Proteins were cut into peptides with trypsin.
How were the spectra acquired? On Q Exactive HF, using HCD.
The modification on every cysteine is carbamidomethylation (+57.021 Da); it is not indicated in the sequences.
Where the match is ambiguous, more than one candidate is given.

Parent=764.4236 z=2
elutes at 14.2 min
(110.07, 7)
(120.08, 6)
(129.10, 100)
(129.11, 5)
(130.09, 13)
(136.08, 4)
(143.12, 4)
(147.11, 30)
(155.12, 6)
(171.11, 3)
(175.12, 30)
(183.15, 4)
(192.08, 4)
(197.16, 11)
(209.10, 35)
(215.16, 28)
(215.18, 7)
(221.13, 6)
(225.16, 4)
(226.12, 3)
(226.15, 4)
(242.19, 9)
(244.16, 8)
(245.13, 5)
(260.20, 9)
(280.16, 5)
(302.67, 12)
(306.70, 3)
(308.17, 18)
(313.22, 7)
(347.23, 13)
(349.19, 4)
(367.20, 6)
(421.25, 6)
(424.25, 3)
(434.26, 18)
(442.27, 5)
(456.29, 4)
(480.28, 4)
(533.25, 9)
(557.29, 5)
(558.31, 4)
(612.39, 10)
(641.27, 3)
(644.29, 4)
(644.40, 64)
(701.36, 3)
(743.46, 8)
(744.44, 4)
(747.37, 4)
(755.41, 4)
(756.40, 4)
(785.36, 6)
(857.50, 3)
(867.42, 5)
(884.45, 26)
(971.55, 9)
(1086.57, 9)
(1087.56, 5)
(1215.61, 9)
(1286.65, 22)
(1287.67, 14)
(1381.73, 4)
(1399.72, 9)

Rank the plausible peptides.
1) KLAEDNNVPLSSLK | confident, 99%

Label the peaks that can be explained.
129.10 = y1-H2O; 130.09 = y1-NH3; 147.11 = y1; 225.16 = b2-NH3; 242.19 = b2; 260.20 = y2; 313.22 = b3; 347.23 = y3; 424.25 = b4-H2O; 434.26 = y4; 442.27 = b4; 557.29 = b5; 644.40 = y6; 743.46 = y7; 755.41 = parent-H2O^2; 785.36 = b7; 857.50 = y8; 867.42 = b8-NH3; 884.45 = b8; 971.55 = y9; 1086.57 = y10; 1215.61 = y11; 1286.65 = y12; 1381.73 = b13; 1399.72 = y13